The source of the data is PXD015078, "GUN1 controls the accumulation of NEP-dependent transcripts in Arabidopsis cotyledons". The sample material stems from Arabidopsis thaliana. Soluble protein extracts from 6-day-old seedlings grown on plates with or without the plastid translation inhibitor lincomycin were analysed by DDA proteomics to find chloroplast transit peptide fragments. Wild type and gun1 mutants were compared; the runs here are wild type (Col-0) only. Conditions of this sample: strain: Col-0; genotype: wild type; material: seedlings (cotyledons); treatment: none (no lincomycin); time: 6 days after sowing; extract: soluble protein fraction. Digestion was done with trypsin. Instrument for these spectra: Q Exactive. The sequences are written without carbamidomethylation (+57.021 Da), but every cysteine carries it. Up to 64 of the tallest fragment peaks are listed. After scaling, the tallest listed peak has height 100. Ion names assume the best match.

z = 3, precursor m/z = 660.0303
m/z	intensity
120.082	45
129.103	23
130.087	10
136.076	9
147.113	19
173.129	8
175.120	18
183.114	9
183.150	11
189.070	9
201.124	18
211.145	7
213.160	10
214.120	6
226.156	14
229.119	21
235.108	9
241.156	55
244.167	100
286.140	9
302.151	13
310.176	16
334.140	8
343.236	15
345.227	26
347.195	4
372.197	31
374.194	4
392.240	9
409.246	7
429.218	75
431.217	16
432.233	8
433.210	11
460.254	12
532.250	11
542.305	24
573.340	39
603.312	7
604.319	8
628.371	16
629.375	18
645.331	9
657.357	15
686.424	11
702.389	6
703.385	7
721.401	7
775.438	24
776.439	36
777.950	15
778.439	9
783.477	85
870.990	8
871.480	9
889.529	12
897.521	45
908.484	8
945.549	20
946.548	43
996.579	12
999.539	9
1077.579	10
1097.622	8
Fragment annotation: [(175.120, "y1 +R"), (345.227, "y3 +AV"), (460.254, "y4 +D"), (573.340, "y5 +I"), (686.424, "y6 +I"), (783.477, "y7 +P"), (392.240, "y7(2+)"), (897.521, "y8 +N"), (229.119, "b2 +ID"), (645.331, "b6-18"), (201.124, "a2"), (286.140, "internal-DAV"), (120.082, "imm F")]
ID: IDFSSIFATVNPIIDAVR (firm, 99%)
Modified residues: none
Chemical formula: C91H144N22O27
Calculated mass: 1977.0571 Da
Error: +6.0 ppm
Share of listed intensity explained: 29%
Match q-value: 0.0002